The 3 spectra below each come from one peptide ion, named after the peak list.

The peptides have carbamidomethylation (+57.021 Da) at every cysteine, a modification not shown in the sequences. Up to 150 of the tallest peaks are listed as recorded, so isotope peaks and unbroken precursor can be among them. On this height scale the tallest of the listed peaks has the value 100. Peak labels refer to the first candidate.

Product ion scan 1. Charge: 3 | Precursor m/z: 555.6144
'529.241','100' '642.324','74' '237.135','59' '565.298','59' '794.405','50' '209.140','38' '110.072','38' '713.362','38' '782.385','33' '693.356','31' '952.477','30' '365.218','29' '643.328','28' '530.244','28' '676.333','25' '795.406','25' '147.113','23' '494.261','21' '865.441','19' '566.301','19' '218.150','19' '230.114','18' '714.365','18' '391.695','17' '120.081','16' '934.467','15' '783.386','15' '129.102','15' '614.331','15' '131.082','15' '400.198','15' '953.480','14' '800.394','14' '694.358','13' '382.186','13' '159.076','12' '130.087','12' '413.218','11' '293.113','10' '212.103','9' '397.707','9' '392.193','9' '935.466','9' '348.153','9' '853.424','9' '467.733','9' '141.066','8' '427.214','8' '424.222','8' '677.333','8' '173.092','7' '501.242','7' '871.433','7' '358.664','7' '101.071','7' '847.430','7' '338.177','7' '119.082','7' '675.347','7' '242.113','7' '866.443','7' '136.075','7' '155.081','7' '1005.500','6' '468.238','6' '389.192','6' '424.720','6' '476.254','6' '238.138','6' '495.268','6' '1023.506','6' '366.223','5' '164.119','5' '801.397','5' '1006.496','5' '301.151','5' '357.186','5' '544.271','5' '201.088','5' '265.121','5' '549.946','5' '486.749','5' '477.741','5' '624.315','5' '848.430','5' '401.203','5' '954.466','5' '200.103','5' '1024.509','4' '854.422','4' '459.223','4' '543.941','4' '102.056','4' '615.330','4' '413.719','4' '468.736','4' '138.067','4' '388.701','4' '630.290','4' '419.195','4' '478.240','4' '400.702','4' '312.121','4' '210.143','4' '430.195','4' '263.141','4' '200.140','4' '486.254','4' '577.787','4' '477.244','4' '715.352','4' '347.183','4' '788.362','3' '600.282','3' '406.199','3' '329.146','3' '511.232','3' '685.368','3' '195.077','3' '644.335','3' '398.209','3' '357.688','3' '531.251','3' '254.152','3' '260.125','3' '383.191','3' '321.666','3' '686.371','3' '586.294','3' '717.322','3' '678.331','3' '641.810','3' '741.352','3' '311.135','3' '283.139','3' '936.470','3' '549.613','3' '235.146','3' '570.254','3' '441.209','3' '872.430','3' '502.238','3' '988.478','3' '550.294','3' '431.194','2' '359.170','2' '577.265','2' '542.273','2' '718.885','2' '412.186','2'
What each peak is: 147.113 -> y1 +K; 218.150 -> y2 +A; 365.218 -> y3 +F; 494.261 -> y4 +E; 565.298 -> y5 +A; 693.356 -> y6 +Q; 347.183 -> y6++; 794.405 -> y7 +T; 397.707 -> y7++; 865.441 -> y8 +A; 952.477 -> y9 +S; 1023.506 -> y10 +A; 237.135 -> b2 +HV; 400.198 -> b3 +Y; 529.241 -> b4 +E; 265.121 -> b4++; 642.324 -> b5 +I; 321.666 -> b5++; 713.362 -> b6 +A; 357.186 -> b6++; 800.394 -> b7 +S; 871.433 -> b8 +A; 586.294 -> b11++ +TQA; 129.102 -> y1-H2O; 130.087 -> y1-NH3; 200.140 -> y2-H2O; 476.254 -> y4-H2O; 675.347 -> y6-H2O; 676.333 -> y6-NH3; 338.177 -> y6-H2O++; 388.701 -> y7-H2O++; 389.192 -> y7-NH3++; 847.430 -> y8-H2O; 424.222 -> y8-H2O++; 934.467 -> y9-H2O; 467.733 -> y9-H2O++; 1005.500 -> y10-H2O; 382.186 -> b3-H2O; 511.232 -> b4-H2O; 624.315 -> b5-H2O; 782.385 -> b7-H2O; 391.695 -> b7-H2O++; 853.424 -> b8-H2O; 427.214 -> b8-H2O++; 954.466 -> b9-H2O; 477.741 -> b9-H2O++; 641.810 -> b12-H2O++; 209.140 -> a2; 501.242 -> a4; 614.331 -> a5; 685.368 -> a6; 549.613 -> precursor-H2O+++; 131.082 -> internal-AS-CO; 141.066 -> internal-AS-H2O; 155.081 -> internal-AT-H2O; 159.076 -> internal-AS; 173.092 -> internal-AT; 200.103 -> internal-QA; 201.088 -> internal-AE; 212.103 -> internal-TQ-H2O; 230.114 -> internal-TQ; 235.146 -> internal-VY-CO; 242.113 -> internal-SAT-H2O; 260.125 -> internal-SAT; 263.141 -> internal-VY; 283.139 -> internal-ATQ-H2O; 293.113 -> internal-YE; 301.151 -> internal-ATQ; 311.135 -> internal-QAE-H2O; 329.146 -> internal-QAE; 348.153 -> internal-AEF; 401.203 -> internal-EIAS; 406.199 -> internal-YEI; 419.195 -> internal-AEFA; 430.195 -> internal-TQAE; 101.071 -> imm Q; 102.056 -> imm E; 110.072 -> imm H; 120.081 -> imm F; 136.075 -> imm Y; 210.143 -> a2 isotope; 238.138 -> b2 isotope; 357.688 -> b6++ isotope; 366.223 -> y3 isotope; 383.191 -> b3-H2O isotope; 392.193 -> b7-H2O++ isotope; 398.209 -> y7++ isotope; 424.720 -> y8-H2O++ isotope; 468.238 -> y9-H2O++ isotope; 468.736 -> y9-H2O++ 2nd isotope; 478.240 -> b9-H2O++ isotope; 495.268 -> y4 isotope; 530.244 -> b4 isotope; 531.251 -> b4 2nd isotope; 549.946 -> precursor-H2O+++ isotope; 566.301 -> y5 isotope; 615.330 -> a5 isotope; 643.328 -> b5 isotope; 644.335 -> b5 2nd isotope; 677.333 -> y6-NH3 isotope; 678.331 -> y6-NH3 2nd isotope; 694.358 -> y6 isotope; 714.365 -> b6 isotope; 783.386 -> b7-H2O isotope; 795.406 -> y7 isotope; 801.397 -> b7 isotope; 848.430 -> y8-H2O isotope; 854.422 -> b8-H2O isotope; 866.443 -> y8 isotope; 872.430 -> b8 isotope; 935.466 -> y9-H2O isotope; 936.470 -> y9-H2O 2nd isotope; 953.480 -> y9 isotope; 1006.496 -> y10-H2O isotope; 1024.509 -> y10 isotope
Rank 1: HVYEIASATQAEFAK
How sure: confident
Taxon: Burkholderia thailandensis | Precursor neutral mass: 1663.821 Da

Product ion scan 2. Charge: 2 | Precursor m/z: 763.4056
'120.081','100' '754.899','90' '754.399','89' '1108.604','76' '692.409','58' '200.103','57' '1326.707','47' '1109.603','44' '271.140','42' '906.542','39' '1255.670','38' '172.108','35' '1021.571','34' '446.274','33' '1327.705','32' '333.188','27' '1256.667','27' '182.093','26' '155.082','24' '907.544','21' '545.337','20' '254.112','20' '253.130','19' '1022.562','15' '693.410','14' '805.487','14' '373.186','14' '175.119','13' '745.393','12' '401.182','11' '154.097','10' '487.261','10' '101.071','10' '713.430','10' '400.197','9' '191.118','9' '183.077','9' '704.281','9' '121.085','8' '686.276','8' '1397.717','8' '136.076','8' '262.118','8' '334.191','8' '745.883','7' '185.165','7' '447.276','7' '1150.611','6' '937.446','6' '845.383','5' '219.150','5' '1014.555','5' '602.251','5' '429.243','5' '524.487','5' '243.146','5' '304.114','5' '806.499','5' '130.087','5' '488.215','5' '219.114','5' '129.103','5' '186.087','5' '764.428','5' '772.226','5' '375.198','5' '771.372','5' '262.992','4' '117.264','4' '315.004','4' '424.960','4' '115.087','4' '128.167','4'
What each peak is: 175.119 -> y1 +R; 333.188 -> y3 +GT; 446.274 -> y4 +I; 545.337 -> y5 +V; 692.409 -> y6 +F; 805.487 -> y7 +I; 906.542 -> y8 +T; 1021.571 -> y9 +D; 1108.604 -> y10 +S; 1255.670 -> y11 +F; 1326.707 -> y12 +A; 200.103 -> b2 +QA; 271.140 -> b3 +A; 429.243 -> y4-NH3; 182.093 -> b2-H2O; 183.077 -> b2-NH3; 253.130 -> b3-H2O; 254.112 -> b3-NH3; 400.197 -> b4-H2O; 401.182 -> b4-NH3; 488.215 -> b5-NH3; 602.251 -> b6-H2O; 101.071 -> a1; 172.108 -> a2; 243.146 -> a3; 754.399 -> precursor-H2O++; 191.118 -> internal-AF-CO; 219.114 -> internal-AF; 304.114 -> internal-SDT; 120.081 -> imm F; 121.085 -> imm F isotope; 334.191 -> y3 isotope; 447.276 -> y4 isotope; 693.410 -> y6 isotope; 754.899 -> precursor-H2O++ isotope; 907.544 -> y8 isotope; 1109.603 -> y10 isotope; 1256.667 -> y11 isotope; 1327.705 -> y12 isotope
Rank 1: QAAFSDTIFVIGTR
How sure: confident
Taxon: Burkholderia thailandensis | Precursor neutral mass: 1524.797 Da

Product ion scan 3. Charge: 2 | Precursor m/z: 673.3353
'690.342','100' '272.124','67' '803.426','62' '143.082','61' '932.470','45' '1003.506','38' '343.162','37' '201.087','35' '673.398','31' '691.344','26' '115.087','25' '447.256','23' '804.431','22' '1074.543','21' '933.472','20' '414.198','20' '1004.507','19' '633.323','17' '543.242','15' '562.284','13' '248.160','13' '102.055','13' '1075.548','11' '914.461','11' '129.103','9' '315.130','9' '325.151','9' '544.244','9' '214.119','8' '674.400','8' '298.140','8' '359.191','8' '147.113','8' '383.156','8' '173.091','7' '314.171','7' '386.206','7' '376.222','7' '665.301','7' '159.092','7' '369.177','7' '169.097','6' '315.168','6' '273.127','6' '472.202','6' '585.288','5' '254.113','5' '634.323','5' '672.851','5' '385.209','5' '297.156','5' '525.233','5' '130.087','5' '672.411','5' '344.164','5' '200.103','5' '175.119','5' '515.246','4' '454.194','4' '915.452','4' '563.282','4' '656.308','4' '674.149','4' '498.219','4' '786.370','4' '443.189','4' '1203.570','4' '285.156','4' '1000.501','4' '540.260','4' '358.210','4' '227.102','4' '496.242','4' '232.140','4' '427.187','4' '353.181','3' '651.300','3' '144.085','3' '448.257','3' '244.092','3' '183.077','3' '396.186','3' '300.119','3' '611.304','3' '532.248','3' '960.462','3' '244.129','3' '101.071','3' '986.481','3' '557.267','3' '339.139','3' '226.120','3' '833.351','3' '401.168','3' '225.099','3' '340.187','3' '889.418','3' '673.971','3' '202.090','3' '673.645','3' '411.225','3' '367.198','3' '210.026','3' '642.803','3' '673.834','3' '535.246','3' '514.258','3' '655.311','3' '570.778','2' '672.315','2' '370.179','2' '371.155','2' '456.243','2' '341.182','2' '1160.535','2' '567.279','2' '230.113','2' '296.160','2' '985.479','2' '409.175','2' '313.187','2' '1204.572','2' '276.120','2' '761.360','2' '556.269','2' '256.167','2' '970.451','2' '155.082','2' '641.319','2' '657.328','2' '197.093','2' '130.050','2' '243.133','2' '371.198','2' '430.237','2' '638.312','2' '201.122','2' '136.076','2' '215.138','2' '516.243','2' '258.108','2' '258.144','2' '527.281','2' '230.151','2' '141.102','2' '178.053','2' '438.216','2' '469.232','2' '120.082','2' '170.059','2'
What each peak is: 147.113 -> y1 +K; 248.160 -> y2 +T; 376.222 -> y3 +Q; 447.256 -> y4 +A; 562.284 -> y5 +D; 633.323 -> y6 +A; 690.342 -> y7 +G; 803.426 -> y8 +L; 932.470 -> y9 +E; 1003.506 -> y10 +A; 1074.543 -> y11 +A; 143.082 -> b2 +AA; 272.124 -> b3 +E; 343.162 -> b4 +A; 414.198 -> b5 +A; 543.242 -> b6 +E; 970.451 -> b11; 129.103 -> y1-H2O; 130.087 -> y1-NH3; 230.151 -> y2-H2O; 358.210 -> y3-H2O; 359.191 -> y3-NH3; 914.461 -> y9-H2O; 986.481 -> y10-NH3; 254.113 -> b3-H2O; 325.151 -> b4-H2O; 396.186 -> b5-H2O; 525.233 -> b6-H2O; 638.312 -> b7-H2O; 115.087 -> a2; 244.129 -> a3; 315.168 -> a4; 386.206 -> a5; 515.246 -> a6; 173.091 -> internal-AE-CO; 183.077 -> internal-AE-H2O; 200.103 -> internal-AQ; 201.087 -> internal-AE; 215.138 -> internal-EL-CO; 230.113 -> internal-QT; 243.133 -> internal-EL; 244.092 -> internal-GAD; 258.108 -> internal-ADA; 296.160 -> internal-AEL-H2O; 314.171 -> internal-AEL; 315.130 -> internal-DAQ; 385.209 -> internal-AAEL; 401.168 -> internal-EAAE; 101.071 -> imm Q; 102.055 -> imm E; 144.085 -> b2 isotope; 202.090 -> internal-AE isotope; 273.127 -> b3 isotope; 344.164 -> b4 isotope; 448.257 -> y4 isotope; 544.244 -> b6 isotope; 563.282 -> y5 isotope; 634.323 -> y6 isotope; 691.344 -> y7 isotope; 804.431 -> y8 isotope; 933.472 -> y9 isotope; 1004.507 -> y10 isotope; 1075.548 -> y11 isotope
Rank 1: AAEAAELGADAQTK
How sure: confident
Taxon: Burkholderia thailandensis | Precursor neutral mass: 1344.656 Da

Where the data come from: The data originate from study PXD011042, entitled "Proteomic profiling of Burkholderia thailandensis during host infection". Organisms in this study: Homo sapiens and Burkholderia thailandensis. Proteins were subjected to digestion with trypsin. Acquisition was done on Q Exactive.